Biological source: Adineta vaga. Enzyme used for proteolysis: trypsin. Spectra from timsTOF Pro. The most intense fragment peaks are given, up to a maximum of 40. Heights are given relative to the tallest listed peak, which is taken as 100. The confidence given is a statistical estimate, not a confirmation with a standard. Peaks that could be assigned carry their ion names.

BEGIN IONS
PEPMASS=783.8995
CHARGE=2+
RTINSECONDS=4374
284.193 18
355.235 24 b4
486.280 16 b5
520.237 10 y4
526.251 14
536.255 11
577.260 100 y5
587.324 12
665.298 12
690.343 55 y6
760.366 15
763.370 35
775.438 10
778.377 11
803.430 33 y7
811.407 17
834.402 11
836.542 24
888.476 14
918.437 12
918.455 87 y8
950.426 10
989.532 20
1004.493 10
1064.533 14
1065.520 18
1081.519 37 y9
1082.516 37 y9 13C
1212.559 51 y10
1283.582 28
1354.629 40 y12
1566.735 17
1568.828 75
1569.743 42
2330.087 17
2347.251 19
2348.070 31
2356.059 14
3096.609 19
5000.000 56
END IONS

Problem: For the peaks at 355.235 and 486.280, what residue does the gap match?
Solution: A gap of 131.045 fits methionine (M), residue mass 131.040.

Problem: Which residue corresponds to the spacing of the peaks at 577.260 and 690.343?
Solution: The residue mass of leucine or isoleucine (L/I) is 113.084, which matches the gap of 113.083.

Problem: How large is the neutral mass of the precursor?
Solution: Take the m/z, subtract 1.00728, multiply what remains by 2, and you get 1565.784 Da.

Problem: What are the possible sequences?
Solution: VIAAMYDLIGETDR [very high]